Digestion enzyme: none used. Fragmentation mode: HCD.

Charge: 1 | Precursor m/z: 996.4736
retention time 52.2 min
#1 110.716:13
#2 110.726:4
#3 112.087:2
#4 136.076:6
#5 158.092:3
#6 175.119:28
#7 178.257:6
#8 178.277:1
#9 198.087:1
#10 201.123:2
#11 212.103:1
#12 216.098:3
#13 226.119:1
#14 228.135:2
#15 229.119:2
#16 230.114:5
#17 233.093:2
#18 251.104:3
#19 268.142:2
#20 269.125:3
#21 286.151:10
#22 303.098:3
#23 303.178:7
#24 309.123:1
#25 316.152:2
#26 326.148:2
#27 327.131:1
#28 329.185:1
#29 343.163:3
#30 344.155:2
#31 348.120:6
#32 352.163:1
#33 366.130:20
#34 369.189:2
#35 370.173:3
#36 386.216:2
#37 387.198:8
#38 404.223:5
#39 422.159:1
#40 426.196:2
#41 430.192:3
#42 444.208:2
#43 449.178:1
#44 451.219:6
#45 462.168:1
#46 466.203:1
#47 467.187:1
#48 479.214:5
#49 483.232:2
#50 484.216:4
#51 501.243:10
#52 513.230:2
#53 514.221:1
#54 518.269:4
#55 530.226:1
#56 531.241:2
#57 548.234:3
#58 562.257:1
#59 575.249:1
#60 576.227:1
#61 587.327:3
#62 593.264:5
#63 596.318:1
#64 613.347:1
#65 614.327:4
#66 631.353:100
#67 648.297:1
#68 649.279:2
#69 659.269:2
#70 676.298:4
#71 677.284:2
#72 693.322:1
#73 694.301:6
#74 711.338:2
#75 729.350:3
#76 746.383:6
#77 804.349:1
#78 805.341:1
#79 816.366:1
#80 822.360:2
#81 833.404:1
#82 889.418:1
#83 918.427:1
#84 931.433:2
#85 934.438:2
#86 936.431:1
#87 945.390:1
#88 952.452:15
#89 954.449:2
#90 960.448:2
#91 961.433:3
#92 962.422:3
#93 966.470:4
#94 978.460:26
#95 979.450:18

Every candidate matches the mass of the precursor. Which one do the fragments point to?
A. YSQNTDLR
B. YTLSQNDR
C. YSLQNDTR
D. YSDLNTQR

Choice D, YSDLNTQR.

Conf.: 99%
Labelled peaks:
  631.353 y5
  175.119 y1
  978.460 prec-H2O
  366.130 b3
  979.450 prec-NH3
  501.243 y4-NH3
  303.178 y2
  136.076 Imm-Y
  746.383 y6
  694.301 b6
  451.219 a4
  230.114 internal-TQ
  404.223 y3
  593.264 b5
  479.214 b4
  676.298 b6-H2O
  614.327 y5-NH3
  518.269 y4
  729.350 y6-NH3
  216.098 internal-NT
  430.192 internal-SDLN
  343.163 internal-DLN
  251.104 b2
  386.216 y3-H2O
  228.135 internal-LN
  822.360 b7
  112.087 Imm-R-NH3
  229.119 internal-DL
  201.123 internal-DL-CO
  326.148 internal-NTQ-H2O
  444.208 internal-DLNT
  677.284 b6-NH3
  316.152 internal-SDL
  344.155 internal-NTQ
  833.404 y7
  198.087 internal-NT-H2O
  212.103 internal-TQ-H2O
  804.349 b7-H2O
  575.249 b5-H2O
  805.341 b7-NH3
  613.347 y5-H2O
  576.227 b5-NH3
  329.185 internal-LNT